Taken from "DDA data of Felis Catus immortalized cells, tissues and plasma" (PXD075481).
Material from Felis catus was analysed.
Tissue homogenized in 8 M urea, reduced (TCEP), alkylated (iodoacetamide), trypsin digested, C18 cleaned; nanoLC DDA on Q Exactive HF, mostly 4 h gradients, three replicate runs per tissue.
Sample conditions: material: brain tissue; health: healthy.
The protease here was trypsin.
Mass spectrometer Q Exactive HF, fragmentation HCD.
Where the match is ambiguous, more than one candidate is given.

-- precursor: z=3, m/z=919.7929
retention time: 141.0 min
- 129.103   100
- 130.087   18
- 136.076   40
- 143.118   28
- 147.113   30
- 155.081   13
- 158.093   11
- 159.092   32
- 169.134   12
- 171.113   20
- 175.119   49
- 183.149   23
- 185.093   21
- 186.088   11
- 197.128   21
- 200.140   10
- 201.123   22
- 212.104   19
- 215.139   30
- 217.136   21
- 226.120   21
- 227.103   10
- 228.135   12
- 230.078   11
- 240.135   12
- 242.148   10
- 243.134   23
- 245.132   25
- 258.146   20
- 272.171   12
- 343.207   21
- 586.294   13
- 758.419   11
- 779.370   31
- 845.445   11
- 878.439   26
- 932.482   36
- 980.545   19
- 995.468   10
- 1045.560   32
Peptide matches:
1. DPQELLHNQQAFVIEFFDQDAPR: 0.60
2. GPPAAEAGAGDSSPSPSPSLPSPLSDPRR: 0.10
The fragments do not clearly separate these candidates.
Observed mass: 2756.357 Da
Identified fragments, assuming the first: 175.119 [y1] | 272.171 [y2] | 343.207 [y3] | 586.294 [y5] | 995.468 [y8] | 158.093 [y1-NH3] | 185.093 [a2]